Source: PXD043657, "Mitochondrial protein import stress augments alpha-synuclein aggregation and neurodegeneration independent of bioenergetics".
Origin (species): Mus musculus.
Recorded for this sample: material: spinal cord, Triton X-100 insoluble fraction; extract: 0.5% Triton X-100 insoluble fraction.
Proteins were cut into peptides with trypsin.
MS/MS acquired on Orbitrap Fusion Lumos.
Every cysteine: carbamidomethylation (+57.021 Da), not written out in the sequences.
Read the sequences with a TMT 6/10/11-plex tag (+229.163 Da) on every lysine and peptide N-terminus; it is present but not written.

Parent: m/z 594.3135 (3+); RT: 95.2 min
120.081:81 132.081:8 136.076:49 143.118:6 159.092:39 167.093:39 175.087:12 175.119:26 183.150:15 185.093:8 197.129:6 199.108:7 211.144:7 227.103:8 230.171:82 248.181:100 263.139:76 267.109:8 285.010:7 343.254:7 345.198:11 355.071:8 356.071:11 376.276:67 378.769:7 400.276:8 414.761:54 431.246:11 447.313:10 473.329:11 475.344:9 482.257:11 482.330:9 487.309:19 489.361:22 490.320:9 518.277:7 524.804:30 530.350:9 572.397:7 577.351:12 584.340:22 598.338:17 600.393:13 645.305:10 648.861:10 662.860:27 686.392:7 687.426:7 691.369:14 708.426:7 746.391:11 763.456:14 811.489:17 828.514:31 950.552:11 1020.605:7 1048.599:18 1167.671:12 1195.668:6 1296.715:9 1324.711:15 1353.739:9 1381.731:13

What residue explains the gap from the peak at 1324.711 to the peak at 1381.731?
The residue mass of glycine (G) is 57.021, which matches the gap of 57.020.

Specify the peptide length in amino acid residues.
A total of 13 residues.

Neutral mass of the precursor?
1779.919 Da, the result of (m/z minus 1.00728) times 3.

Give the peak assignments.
{"263.14": "y2", "828.51": "b5", "414.76": "b5(2+)", "1048.60": "b7", "524.80": "b7(2+)", "1195.67": "b8", "598.34": "b8(2+)", "1324.71": "b9", "662.86": "b9(2+)", "1381.73": "b10", "691.37": "b10(2+)", "482.33": "b2-17", "811.49": "b5-17", "1020.61": "a7", "1167.67": "a8", "1296.72": "a9", "1353.74": "a10", "120.08": "F immonium", "136.08": "Y immonium", "230.17": "whole tag"}

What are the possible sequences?
RILTDYGFEGHPF (prob. 98%)